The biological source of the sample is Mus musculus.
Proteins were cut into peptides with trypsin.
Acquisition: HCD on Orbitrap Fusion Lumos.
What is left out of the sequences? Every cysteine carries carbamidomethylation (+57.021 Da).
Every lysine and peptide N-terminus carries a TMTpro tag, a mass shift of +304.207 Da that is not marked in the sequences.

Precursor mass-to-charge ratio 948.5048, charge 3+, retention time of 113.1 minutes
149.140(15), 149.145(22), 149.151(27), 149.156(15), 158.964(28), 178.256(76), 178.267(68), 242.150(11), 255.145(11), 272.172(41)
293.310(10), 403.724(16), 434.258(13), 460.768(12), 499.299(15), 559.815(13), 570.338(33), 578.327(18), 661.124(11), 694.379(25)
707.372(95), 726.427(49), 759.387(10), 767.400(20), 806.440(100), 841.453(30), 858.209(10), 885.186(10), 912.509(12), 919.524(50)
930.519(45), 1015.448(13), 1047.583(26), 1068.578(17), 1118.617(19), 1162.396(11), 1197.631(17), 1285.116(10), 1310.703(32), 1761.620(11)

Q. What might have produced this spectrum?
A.
1) CLEVLQASDNVLENLDGVANLPR: confident, 99%

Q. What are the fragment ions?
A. 242.150 [int(LQ)]; 255.145 [y(2)-NH3]; 272.172 [y(2)]; 499.299 [y(4)]; 570.338 [y(5)]; 578.327 [b(2)]; 707.372 [b(3)]; 726.427 [y(7)]; 806.440 [b(4)]; 841.453 [y(8)]; 919.524 [b(5)]; 1047.583 [b(6)]; 1068.578 [y(10)]; 1118.617 [b(7)]; 1197.631 [y(11)]; 1310.703 [y(12)]

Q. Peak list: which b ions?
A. b2, b3, b4, b5, b6 and b7.

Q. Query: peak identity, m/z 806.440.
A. Identity of m/z 806.440: b(4) - the first 4 residues (CLEV), charge 1+.

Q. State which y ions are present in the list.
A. y2, y4, y5, y7, y8, y10, y11 and y12.